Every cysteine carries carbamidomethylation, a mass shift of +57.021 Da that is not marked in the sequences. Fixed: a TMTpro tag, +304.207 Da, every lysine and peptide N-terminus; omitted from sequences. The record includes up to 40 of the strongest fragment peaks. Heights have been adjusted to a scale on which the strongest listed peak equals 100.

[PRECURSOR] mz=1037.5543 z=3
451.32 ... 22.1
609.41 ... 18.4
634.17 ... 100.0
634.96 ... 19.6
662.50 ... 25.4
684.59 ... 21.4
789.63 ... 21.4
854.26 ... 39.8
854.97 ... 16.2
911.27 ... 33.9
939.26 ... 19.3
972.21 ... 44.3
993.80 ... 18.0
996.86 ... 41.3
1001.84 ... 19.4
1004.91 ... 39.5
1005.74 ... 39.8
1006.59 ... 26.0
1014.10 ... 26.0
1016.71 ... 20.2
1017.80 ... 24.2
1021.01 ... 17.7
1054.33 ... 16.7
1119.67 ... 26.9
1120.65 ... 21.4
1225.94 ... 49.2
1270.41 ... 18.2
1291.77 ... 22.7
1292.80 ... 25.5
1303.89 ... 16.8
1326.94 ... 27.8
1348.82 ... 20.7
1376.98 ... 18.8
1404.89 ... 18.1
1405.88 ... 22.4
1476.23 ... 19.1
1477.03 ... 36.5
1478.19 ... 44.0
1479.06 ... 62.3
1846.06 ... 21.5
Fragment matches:
- 634.17: b6 2+
- 662.50: b3
- 684.59: b7 2+
- 789.63: b9 2+
- 854.26: b10 2+
- 939.26: b12 2+
- 996.86: b13 2+
- 1004.91: y8
- 1054.33: b14 2+
- 1119.67: y9
- 1120.65: y9 isotope
- 1291.77: y11
- 1404.89: y12
Possible identities:
* LEDKGDTPLELGDDCSLALVWR, probability 0.90
Mods: only the fixed ones
Chemical formula: C124[13C]14H222N30[15N]4O44S
Calculated monoisotopic mass: 3109.6251 Da
Intensity explained: 36%
Bonds covered: 9 of 21
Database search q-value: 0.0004
Protein's organism: Homo sapiens
Observed mass: 3109.641 Da
Order not fixed by the main ion series: L1-D3, K4-D6, P8-L9, C15-R22

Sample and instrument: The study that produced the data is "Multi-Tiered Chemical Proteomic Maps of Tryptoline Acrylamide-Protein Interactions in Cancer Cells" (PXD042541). The sample was obtained from Homo sapiens. The proteins had been digested by trypsin. Precursor fragmentation: CID. Fragment m/z values are accurate only to about 0.5.